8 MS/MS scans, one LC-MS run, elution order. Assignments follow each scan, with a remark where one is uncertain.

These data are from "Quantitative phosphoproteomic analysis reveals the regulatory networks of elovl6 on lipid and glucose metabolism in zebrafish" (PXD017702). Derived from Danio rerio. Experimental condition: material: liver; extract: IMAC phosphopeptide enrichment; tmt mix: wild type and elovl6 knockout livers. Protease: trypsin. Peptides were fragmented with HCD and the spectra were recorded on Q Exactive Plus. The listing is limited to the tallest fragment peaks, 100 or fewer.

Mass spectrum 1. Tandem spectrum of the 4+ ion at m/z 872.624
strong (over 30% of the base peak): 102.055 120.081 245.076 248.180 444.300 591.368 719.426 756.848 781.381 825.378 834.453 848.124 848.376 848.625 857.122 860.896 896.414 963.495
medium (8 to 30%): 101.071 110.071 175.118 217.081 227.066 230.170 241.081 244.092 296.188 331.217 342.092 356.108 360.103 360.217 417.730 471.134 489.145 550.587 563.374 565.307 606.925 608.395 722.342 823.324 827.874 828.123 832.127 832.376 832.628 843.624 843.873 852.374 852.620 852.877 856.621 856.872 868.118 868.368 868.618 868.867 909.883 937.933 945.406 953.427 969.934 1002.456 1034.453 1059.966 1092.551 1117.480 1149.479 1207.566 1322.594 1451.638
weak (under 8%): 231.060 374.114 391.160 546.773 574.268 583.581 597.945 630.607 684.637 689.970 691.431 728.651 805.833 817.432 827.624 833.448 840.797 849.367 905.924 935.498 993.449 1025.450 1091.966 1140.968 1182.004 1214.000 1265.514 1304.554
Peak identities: y1 +R at 175.118, b1 +[TMT6plex]-T at 331.217, b2 +L at 444.300, b3 +F at 591.368, b4 +Q at 719.426, b5 +D at 834.453, b6 +E at 963.495, b8 +ED at 1207.566, b9 +D at 1322.594, b10 +E at 1451.638, b5-NH3 at 817.432, a3 at 563.374, a4 at 691.431, a6 at 935.498, int. EDD-H2O at 342.092, int. EDD at 360.103, int. FQD at 391.160, int. DEED at 489.145, imm(Q) at 101.071, imm(E) at 102.055, imm(H) at 110.071, imm(F) at 120.081, tag ion at 230.170
Peptide: [TMT6plex]-TLFQDEEDDEMAAHS[Phospho]TC[Carbamidomethyl]GDSEYNLRSR selected as M+2
Assignment confidence: 30%
Close rivals: [TMT6plex]-TLFQDEEDDEMAAHSTC[Carbamidomethyl]GDS[Phospho]EYNLRSR selected as M+2 (prob. 30%); [TMT6plex]-TLFQDEEDDEMAAHSTC[Carbamidomethyl]GDSEYNLRS[Phospho]R selected as M+2 (prob. 20%); [TMT6plex]-TLFQDEEDDEMAAHST[Phospho]C[Carbamidomethyl]GDSEYNLRSR selected as M+2 (prob. 5%)
The fragments leave the site open.

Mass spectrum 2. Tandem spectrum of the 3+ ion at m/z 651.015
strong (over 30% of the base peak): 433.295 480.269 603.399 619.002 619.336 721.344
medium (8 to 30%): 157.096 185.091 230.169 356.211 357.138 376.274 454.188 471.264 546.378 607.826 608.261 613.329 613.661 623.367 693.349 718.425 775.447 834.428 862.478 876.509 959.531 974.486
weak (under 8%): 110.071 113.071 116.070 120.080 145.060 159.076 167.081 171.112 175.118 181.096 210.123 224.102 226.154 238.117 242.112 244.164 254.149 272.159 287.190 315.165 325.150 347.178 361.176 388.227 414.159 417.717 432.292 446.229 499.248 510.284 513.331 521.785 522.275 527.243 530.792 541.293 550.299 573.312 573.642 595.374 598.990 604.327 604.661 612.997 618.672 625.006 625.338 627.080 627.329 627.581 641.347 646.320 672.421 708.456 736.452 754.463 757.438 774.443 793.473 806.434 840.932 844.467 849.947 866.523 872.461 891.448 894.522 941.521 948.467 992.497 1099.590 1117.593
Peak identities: y1 +K[TMT6plex] at 376.274, y2 +G at 433.295, y3 +L at 546.378, y4 +G at 603.399, y5 +N[Deamidated] at 718.425, y6 +G at 775.447, y6^2 at 388.227, y7 +S at 862.478, y8 +P at 959.531, y8^2 at 480.269, y9^2 +T at 530.792, y10 +G at 1117.593, b1 +[TMT6plex]-G at 287.190, b2 +S[Phospho] at 454.188, b4 +PG at 608.261, b5 +L at 721.344, b6 +L at 834.428, b7 +G at 891.448, b8 +T at 992.497, y7-H2O at 844.467, y8-H2O at 941.521, y8-H2O^2 at 471.264, y9-H2O^2 at 521.785, y9-NH3^2 at 522.275, y10-H2O at 1099.590, y10-H2O^2 at 550.299, b2-H3PO4 at 356.211, b4-H3PO4 at 510.284, b5-H3PO4 at 623.367, b6-H3PO4 at 736.452, b7-H3PO4 at 793.473, b8-H3PO4 at 894.522, b8-H2O at 974.486, a5 at 693.349, a6 at 806.434, int. SG at 145.060, int. PS-CO at 157.096, int. GT at 159.076, int. PS-H2O at 167.081, int. GL at 171.112, int. PS at 185.091, int. PSG-H2O at 224.102, int. PSG at 242.112, int. LGT-H2O at 254.149, int. LGT at 272.159, int. PSGN[Deamidated] at 357.138, int. PSGN[Deamidated]G at 414.159, int. PSGN[Deamidated]GL at 527.243, tag ion at 230.169
Peptide: [TMT6plex]-GS[Phospho]PGLLGTPSGN[Deamidated]GLGK[TMT6plex]
Assignment confidence: 90%
Close rivals: none in contention
Matched intensity: 62%

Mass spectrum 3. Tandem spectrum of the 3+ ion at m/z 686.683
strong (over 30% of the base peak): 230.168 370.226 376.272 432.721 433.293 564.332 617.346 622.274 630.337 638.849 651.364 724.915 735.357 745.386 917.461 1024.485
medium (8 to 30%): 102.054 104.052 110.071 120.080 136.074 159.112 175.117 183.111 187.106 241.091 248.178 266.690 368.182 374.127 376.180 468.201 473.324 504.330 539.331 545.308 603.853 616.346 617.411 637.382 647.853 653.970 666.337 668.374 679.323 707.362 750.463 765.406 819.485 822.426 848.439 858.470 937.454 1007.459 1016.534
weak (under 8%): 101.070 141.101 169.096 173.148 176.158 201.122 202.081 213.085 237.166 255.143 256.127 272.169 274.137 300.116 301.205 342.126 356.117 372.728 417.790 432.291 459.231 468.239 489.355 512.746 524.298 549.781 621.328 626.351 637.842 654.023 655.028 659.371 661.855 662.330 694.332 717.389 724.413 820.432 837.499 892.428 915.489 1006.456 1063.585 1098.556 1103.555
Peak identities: y1 +K[TMT6plex] at 376.272, y2 +G at 433.293, y3 +M at 564.332, y4 +S at 651.364, y5 +N at 765.406, y6 +G at 822.426, y7 +N[Deamidated] at 937.454, y8 +S at 1024.485, y8^2 at 512.746, y11^2 +LSV at 662.330, b1 +[TMT6plex]-A at 301.205, b2 +S[Phospho] at 468.201, b4 +PG at 622.274, b5 +L at 735.357, b6 +L at 848.439, y8-NH3 at 1007.459, b2-H3PO4 at 370.226, b4-H3PO4 at 524.298, b5-H3PO4 at 637.382, b6-H3PO4 at 750.463, b7-H3PO4 at 837.499, b7-H2O at 917.461, b8-H2O at 1016.534, b9-H2O at 1103.555, a5 at 707.362, precursor-H3PO4^3 at 654.023, int. SVS-H2O at 256.127, int. SVS at 274.137, int. SN[Deamidated]GN at 374.127, imm(M) at 104.052, tag ion at 230.168
Peptide: [TMT6plex]-AS[Phospho]PGLLSVSN[Deamidated]GNSMGK[TMT6plex]
Assignment confidence: 90%
Close rivals: none in contention
Matched intensity: 45%

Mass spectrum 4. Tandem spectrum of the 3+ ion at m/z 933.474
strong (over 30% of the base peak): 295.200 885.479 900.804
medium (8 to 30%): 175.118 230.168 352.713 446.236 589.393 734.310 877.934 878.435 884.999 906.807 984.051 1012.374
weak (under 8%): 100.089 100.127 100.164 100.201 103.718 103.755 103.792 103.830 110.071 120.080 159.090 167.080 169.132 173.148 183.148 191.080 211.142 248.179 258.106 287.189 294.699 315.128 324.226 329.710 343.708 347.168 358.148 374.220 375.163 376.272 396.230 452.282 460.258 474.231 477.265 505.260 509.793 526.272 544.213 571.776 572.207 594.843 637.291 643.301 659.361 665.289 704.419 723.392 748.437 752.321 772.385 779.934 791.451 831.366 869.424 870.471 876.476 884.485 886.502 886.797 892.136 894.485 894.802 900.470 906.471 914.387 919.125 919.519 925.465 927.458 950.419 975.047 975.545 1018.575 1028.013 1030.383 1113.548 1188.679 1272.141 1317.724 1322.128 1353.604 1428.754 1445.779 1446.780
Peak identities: y1 +R at 175.118, y3 +GK[TMT6plex] at 589.393, y3^2 at 295.200, y4 +N[Deamidated] at 704.419, y4^2 at 352.713, y5 +S at 791.451, y5^2 at 396.230, y6^2 +Q at 460.258, y7 +V at 1018.575, y7^2 at 509.793, y9 +GL at 1188.679, y9^2 at 594.843, y10 +E at 1317.724, y10^2 at 659.361, y11 +Q at 1445.779, y11^2 at 723.392, y12^2 +I at 779.934, y14^2 +PL at 884.999, y16^2 +PT at 984.051, b1 +[TMT6plex]-G at 287.189, b2 +S at 374.220, b3 +M at 505.260, b4 +C[Carbamidomethyl] at 665.289, b7 +S[Phospho]PT at 1030.383, b10 +PLI at 1353.604, y11-NH3 at 1428.754, y16-H2O^2 at 975.047, y16-NH3^2 at 975.545, b5-H3PO4 at 734.310, b6-H3PO4 at 831.366, b7-H2O at 1012.374, a3 at 477.265, a4 at 637.291, precursor-H3PO4^3 at 900.804, precursor-H2O^3 at 927.458, int. PL-CO at 183.148, int. PL at 211.142, int. QE at 258.106, int. QEG at 315.128, int. PLI at 324.226, int. PLIQ at 452.282, tag ion at 230.168, y11 13C at 1446.780
Peptide: [TMT6plex]-GSMC[Carbamidomethyl]S[Phospho]PTPLIQEGLVQSN[Deamidated]GK[TMT6plex]R
Assignment confidence: 80%
Close rivals: none in contention

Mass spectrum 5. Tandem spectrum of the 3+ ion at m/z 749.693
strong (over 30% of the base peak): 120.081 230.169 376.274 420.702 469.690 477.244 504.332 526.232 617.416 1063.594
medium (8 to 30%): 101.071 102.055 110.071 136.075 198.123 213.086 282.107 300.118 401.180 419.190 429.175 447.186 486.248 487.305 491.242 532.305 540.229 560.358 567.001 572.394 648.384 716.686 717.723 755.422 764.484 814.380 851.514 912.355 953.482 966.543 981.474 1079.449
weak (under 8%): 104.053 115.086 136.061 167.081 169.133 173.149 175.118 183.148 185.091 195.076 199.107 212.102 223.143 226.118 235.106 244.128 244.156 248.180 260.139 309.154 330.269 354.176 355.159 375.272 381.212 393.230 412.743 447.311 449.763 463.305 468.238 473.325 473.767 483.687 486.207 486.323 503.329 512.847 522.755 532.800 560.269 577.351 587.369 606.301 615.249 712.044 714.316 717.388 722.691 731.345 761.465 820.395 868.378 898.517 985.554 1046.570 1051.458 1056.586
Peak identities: y1 +K[TMT6plex] at 376.274, y2 +Q at 504.332, y3 +I at 617.416, y4 +F at 764.484, y5 +S at 851.514, y6 +D at 966.543, y7 +P at 1063.594, y7^2 at 532.305, y2-H2O at 486.323, y2-NH3 at 487.305, y2-NH3^2 at 244.156, y7-NH3 at 1046.570, int. PDS-H2O at 282.107, int. PDS at 300.118, int. PDSF at 447.186, int. PDSFI at 560.269, imm(Q) at 101.071, imm(E) at 102.055, imm(M) at 104.053, imm(F) at 120.081, imm(Y) at 136.075, tag ion at 230.169
Peptide: [TMT6plex]-Y[Phospho]S[Phospho]EVMALPDSFIQK[TMT6plex] selected as M+1
Assignment confidence: 98%
Close rivals: none in contention
Matched intensity: 41%

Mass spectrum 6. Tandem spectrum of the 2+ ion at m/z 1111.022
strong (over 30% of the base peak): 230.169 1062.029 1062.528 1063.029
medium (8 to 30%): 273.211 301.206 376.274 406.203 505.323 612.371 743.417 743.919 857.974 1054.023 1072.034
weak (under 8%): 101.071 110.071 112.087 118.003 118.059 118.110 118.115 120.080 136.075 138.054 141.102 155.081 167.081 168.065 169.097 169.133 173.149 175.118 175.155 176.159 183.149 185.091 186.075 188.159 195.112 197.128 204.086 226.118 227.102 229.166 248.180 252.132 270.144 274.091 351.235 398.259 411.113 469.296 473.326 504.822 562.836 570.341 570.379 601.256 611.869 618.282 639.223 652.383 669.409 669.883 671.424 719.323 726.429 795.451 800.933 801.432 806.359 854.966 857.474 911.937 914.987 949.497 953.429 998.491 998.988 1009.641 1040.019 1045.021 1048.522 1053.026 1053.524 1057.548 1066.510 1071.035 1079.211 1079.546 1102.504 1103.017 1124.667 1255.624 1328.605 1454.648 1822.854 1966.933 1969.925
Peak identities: y1 +R at 175.118, y4 +GSS at 406.203, y6 +PN[Deamidated] at 618.282, y7 +T at 719.323, y8 +S at 806.359, y9 +F at 953.429, y10 +L at 1066.510, y12 +FD at 1328.605, b1 +[TMT6plex]-A at 301.206, b2 +P at 398.259, b3 +A at 469.296, b4 +T at 570.341, b5 +V at 669.409, b6 +G at 726.429, y6-NH3 at 601.256, y14-H3PO4 at 1454.648, y18-H3PO4 at 1822.854, y18-H3PO4^2 at 911.937, b7-H3PO4 at 795.451, b9-H3PO4 at 1057.548, a1 at 273.211, precursor-H3PO4^2 at 1062.029, precursor-NH3^2 at 1102.504, int. PAT-H2O at 252.132, int. PAT at 270.144, imm(R-NH3) at 112.087, imm(F) at 120.080, tag ion at 230.169, precursor-H3PO4^2 13C at 1062.528, precursor-H3PO4^2 13C2 at 1063.029
Peptide: [TMT6plex]-APATVGS[Phospho]FDLFSTPN[Deamidated]GSSR
Assignment confidence: 85%
Close rivals: none in contention
Matched intensity: 54%

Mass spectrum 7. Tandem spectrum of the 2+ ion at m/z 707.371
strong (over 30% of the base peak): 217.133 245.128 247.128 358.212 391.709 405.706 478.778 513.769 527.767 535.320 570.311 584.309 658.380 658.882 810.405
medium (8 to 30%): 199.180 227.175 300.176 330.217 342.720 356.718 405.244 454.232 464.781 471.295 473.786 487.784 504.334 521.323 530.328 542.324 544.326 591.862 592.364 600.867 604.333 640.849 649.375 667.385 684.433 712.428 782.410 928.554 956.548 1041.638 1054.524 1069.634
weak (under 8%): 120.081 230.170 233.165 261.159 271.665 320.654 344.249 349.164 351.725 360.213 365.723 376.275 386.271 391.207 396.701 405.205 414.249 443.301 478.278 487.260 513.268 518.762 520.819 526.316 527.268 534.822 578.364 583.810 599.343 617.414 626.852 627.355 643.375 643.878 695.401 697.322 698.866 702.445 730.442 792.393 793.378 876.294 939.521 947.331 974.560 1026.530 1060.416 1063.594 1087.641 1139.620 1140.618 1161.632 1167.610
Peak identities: y2 +LD at 247.128, y3 +L at 360.213, y5 +PF at 604.333, b1 +[TMT6plex]-R at 386.271, b4 +SS[Phospho]G at 697.322, b5 +L at 810.405, b5^2 at 405.706, b6^2 +P at 454.232, b7 +F at 1054.524, b7^2 at 527.767, b8 +L at 1167.610, b8^2 at 584.309, b9^2 +L at 640.849, b3-H3PO4 at 542.324, b4-H3PO4 at 599.343, b5-H3PO4 at 712.428, b5-H2O at 792.393, b5-NH3 at 793.378, b5-H3PO4^2 at 356.718, b5-H2O^2 at 396.701, b6-H3PO4^2 at 405.244, b7-H3PO4 at 956.548, b7-H3PO4^2 at 478.778, b7-H2O^2 at 518.762, b8-H3PO4 at 1069.634, b8-H3PO4^2 at 535.320, b9-H3PO4^2 at 591.862, a5 at 782.410, a7 at 1026.530, a8 at 1139.620, precursor-H3PO4^2 at 658.380, int. LL-CO at 199.180, int. PF-CO at 217.133, int. LL at 227.175, int. FL-CO at 233.165, int. PF at 245.128, int. FL at 261.159, int. LPF at 358.212, int. LPFL at 471.295, imm(F) at 120.081, tag ion at 230.170, b9-H3PO4^2 13C at 592.364, precursor-H3PO4^2 13C at 658.882, a8 13C at 1140.618
Peptide: [TMT6plex]-RSS[Phospho]GLPFLLD
Assignment confidence: 50%
Close rivals: [TMT6plex]-RS[Phospho]SGLPFLLD (prob. 50%)
The fragments leave the site open.

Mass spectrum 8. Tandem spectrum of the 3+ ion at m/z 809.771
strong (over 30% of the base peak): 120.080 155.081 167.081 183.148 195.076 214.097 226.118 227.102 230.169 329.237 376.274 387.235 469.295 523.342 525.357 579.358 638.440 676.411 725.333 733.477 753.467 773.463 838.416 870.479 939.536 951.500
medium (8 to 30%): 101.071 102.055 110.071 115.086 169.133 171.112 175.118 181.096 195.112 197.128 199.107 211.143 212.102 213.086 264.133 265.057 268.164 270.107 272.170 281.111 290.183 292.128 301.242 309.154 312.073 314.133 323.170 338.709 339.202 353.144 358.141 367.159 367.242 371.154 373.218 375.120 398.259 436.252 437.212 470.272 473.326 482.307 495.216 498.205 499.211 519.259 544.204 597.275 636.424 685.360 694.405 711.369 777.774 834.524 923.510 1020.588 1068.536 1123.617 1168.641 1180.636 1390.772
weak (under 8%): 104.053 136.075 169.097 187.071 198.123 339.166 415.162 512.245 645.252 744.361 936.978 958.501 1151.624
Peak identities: y1 +R at 175.118, y2 +P at 272.170, y4 +PL at 482.307, y5 +P at 579.358, y5^2 at 290.183, y6 +P at 676.411, y6^2 at 338.709, y7 +P at 773.463, y7^2 at 387.235, y9^2 +PS[Phospho] at 519.259, b1 +[TMT6plex]-V at 329.237, b3 +PV at 525.357, b4 +I at 638.440, b5 +N[Deamidated] at 753.467, b9 at 1123.617, b10 +G at 1180.636, b12 +PL at 1390.772, y3-H2O at 367.242, y9-H3PO4 at 939.536, y9-H3PO4^2 at 470.272, a1 at 301.242, int. GPL at 268.164, int. N[Deamidated]GP at 270.107, int. PTD at 314.133, int. N[Deamidated]GPT at 371.154, tag ion at 230.169
Peptide: [TMT6plex]-VPVIN[Deamidated]GPTDGPLPS[Phospho]PPPPLPR
Assignment confidence: 90%
Close rivals: none in contention
Matched intensity: 34%